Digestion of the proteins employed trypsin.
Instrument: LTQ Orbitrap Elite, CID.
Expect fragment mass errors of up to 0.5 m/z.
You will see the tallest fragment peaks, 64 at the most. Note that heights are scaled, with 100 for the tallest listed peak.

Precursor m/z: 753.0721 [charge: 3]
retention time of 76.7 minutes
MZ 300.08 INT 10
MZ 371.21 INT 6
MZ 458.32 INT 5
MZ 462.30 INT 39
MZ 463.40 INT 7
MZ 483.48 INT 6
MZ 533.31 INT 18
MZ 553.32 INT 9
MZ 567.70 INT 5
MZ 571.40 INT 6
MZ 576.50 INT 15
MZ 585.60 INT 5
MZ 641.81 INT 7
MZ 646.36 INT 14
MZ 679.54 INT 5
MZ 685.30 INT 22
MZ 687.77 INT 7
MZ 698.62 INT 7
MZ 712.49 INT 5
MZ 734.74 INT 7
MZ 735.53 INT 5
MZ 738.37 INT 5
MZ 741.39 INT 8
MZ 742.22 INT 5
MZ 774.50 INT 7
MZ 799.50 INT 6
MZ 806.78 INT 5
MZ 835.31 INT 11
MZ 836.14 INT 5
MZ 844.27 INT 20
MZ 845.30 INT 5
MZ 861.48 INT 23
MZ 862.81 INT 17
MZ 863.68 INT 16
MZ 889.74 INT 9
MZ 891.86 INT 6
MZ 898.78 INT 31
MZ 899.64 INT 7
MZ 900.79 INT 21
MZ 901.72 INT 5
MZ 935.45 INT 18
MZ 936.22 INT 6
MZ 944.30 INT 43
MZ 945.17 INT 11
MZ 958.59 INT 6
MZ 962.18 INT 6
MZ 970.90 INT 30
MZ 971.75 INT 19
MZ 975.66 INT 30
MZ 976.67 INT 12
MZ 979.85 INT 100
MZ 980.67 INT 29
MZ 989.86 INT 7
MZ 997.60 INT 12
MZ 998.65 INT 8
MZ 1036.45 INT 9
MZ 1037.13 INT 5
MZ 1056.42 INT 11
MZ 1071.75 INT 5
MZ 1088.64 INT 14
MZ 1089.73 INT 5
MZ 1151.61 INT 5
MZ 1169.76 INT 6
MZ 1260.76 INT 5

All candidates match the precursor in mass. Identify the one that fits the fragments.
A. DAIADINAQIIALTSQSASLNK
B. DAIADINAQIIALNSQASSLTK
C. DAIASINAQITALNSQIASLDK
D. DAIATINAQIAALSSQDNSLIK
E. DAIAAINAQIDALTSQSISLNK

C, i.e. DAIASINAQITALNSQIASLDK. A count of matched b and y ions gives 7 for A, 8 for B, 22 for C, 8 for D and 6 for E.

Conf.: confident, 99%
Matched peaks: 300.08 = b3; 371.21 = b4; 458.32 = b5; 462.30 = y4; 463.40 = y4+i; 533.31 = y5; 553.32 = b6-H2O; 576.50 = b12-H2O^2; 641.81 = b13^2; 646.36 = y6; 685.30 = b7; 738.37 = b8-H2O; 774.50 = y7; 844.27 = y16^2; 861.48 = y8; 862.81 = b17^2; 889.74 = b18-H2O^2; 898.78 = b18^2; 900.79 = y17^2; 944.30 = y18^2; 958.59 = y9-NH3; 975.66 = y9; 976.67 = y9+i; 979.85 = y19^2; 997.60 = b10; 1036.45 = y20^2; 1056.42 = b21^2; 1071.75 = y21^2; 1088.64 = y10; 1089.73 = y10+i; 1151.61 = b12-H2O; 1169.76 = b12; 1260.76 = y12